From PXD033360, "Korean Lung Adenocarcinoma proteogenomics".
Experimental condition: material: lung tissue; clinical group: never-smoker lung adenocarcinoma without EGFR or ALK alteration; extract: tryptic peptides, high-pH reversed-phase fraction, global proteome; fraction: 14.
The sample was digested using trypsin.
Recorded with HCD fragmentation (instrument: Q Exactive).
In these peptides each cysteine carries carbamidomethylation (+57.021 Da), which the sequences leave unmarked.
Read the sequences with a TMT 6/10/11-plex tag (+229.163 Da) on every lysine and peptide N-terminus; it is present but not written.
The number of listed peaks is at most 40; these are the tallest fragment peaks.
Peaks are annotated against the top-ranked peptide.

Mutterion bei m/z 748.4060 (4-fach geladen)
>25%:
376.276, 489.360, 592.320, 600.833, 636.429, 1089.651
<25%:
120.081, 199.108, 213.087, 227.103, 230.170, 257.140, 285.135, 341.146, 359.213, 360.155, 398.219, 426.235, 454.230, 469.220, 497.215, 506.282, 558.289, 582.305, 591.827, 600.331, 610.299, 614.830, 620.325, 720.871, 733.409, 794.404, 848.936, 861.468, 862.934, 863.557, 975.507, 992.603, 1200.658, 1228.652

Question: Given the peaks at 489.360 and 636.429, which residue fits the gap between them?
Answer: With a residue mass of 147.068, phenylalanine (F) matches the gap of 147.069.

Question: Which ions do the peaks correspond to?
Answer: [(376.276, "y1 +K"), (489.360, "y2 +L"), (636.429, "y3 +F"), (863.557, "y5 +NL"), (992.603, "y6 +E"), (1089.651, "y7 +P"), (359.213, "b1 +E"), (506.282, "b2 +F"), (620.325, "b3 +N"), (733.409, "b4 +L"), (861.468, "b5 +Q"), (975.507, "b6 +N"), (1228.652, "b9-CH4SO"), (199.108, "int(PE-CO)"), (213.087, "int(PD)"), (227.103, "int(PE)"), (257.140, "int(FH-CO)"), (285.135, "int(FH)"), (341.146, "int(PEN)"), (360.155, "int(PDF)"), (398.219, "int(FHI)"), (454.230, "int(IPEN)"), (497.215, "int(PDFH)"), (610.299, "int(PDFHI)"), (120.081, "imm(F)"), (230.170, "cleaved tag")]

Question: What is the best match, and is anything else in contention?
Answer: EFNLQNM[Oxidation]GLPDFHIPENLFLK
Confidence: fairly high
Next best: n/a

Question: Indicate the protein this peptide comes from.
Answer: Apolipoprotein B-100 (APOB, P04114), residues 1260 to 1280.

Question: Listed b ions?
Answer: b1, b2, b3, b4, b5 and b6.

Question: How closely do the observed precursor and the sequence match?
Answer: Against the calculated m/z of 748.4017, the error is +5.7 ppm.

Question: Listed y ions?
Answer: y1, y2, y3, y5, y6 and y7.